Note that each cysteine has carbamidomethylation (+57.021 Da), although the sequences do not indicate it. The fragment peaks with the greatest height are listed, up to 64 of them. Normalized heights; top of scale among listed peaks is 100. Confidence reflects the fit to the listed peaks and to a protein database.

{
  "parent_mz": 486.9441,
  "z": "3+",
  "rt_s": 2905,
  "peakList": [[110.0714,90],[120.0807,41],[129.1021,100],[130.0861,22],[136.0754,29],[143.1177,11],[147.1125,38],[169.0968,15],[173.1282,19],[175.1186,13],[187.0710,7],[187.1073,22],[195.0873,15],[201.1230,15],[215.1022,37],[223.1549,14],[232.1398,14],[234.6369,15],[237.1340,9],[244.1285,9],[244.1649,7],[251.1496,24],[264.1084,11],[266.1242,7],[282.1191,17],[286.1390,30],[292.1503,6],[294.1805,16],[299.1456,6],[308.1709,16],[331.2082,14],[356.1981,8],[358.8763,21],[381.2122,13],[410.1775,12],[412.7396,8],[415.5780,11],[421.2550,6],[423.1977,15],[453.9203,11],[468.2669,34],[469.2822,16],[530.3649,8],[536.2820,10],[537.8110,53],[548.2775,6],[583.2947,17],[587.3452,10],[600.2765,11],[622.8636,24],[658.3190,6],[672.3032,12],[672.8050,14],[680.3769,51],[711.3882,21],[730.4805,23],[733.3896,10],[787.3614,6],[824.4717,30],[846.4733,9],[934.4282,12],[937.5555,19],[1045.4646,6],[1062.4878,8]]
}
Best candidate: VDAVHLLKDHVGR - firm
Modified residues: none; Chemical formula: C64H107N21O18; Calculated monoisotopic mass: 1457.8103 Da; Precursor error: +0.1 ppm; Intensity explained: 54%; Observed mass: 1457.810 Da; Residues whose order the peaks leave open: none
Annotation:
mz,ion
110.0714,immonium H
175.1186,y1+
187.0710,int. DA
187.1073,a2+
215.1022,b2+
223.1549,int. HL-CO
232.1398,y2+
234.6369,y4++
237.1340,int. VH
244.1285,int. KD
251.1496,int. HL
286.1390,b3+
292.1503,y5++
308.1709,int. AVH
331.2082,y3+
356.1981,y6++
412.7396,y7++
415.5780,y11+++
421.2550,int. AVHL
423.1977,int. DAVH
453.9203,y12+++
468.2669,y4+
469.2822,y8++
537.8110,y9++
583.2947,y5+
587.3452,y10++
622.8636,y11++
680.3769,y12++
711.3882,y6+
824.4717,y7+
937.5555,y8+
Probably co-isolated: LSGHQFENYSFK, charge 3, m/z 486.23; its peaks: y1+ 147.1125, b2+ 201.1230, y2+ 294.1805, y3+ 381.2122, y5+ 658.3190, y6+ 787.3614, y7+ 934.4282, y8+ 1062.4878

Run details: The sample was obtained from Homo sapiens. Experimental condition: method: strong cation exchange fractionation; extract: strong cation exchange peptide fraction; fraction: SCX fraction X. Protease used: trypsin. Dissociation method: HCD.